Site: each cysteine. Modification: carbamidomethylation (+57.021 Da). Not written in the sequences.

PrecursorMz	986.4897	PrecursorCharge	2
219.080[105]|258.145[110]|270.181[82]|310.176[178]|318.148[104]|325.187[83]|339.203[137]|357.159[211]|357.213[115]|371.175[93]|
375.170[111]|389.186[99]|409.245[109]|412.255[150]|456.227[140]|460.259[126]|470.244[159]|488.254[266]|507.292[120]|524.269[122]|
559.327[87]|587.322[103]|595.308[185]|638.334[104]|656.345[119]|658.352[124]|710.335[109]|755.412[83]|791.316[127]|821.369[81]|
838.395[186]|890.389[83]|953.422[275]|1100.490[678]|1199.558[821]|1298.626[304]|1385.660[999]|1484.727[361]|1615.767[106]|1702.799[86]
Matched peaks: 310.176 y(2) +YK; 409.245 y(3) +V; 524.269 y(4) +D; 595.308 y(5) +A; 710.335 y(6) +D; 838.395 y(7) +Q; 953.422 y(8) +D; 1100.490 y(9) +F; 1199.558 y(10) +V; 1298.626 y(11) +V; 1385.660 y(12) +S; 1484.727 y(13) +V; 1615.767 y(14) +M; 1702.799 y(15) +S; 270.181 b(3) +VGL; 357.213 b(4) +S; 488.254 b(5) +M; 587.322 b(6) +V; 821.369 y(7)-NH3; 339.203 b(4)-H2O; 470.244 b(5)-H2O; 656.345 b(7)-H2O; 755.412 b(8)-H2O; 460.259 a(5); 559.327 a(6); 219.080 int. SM; 258.145 int. GLS; 318.148 int. SMV; 389.186 int. GLSM
Possible identities:
  VGLSMVSVVFDQDADVYK	almost certain, 99%
Modified residues: none; Formula: C88H138N20O29S; Bonds covered: 14 of 17; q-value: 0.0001; Protein: Cation or drug efflux system protein (slr0794, Q55935); Location: 92-109; Taxon: Synechocystis sp.; Observed mass: 1970.965 Da; Order taken from the database: V1-L3, Y17-K18

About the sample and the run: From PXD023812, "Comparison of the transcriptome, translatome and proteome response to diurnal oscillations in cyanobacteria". The sample comes from Synechocystis sp. PCC 6803 substr. GT-I. The sample was digested using trypsin. Measured on Q Exactive HF (HCD).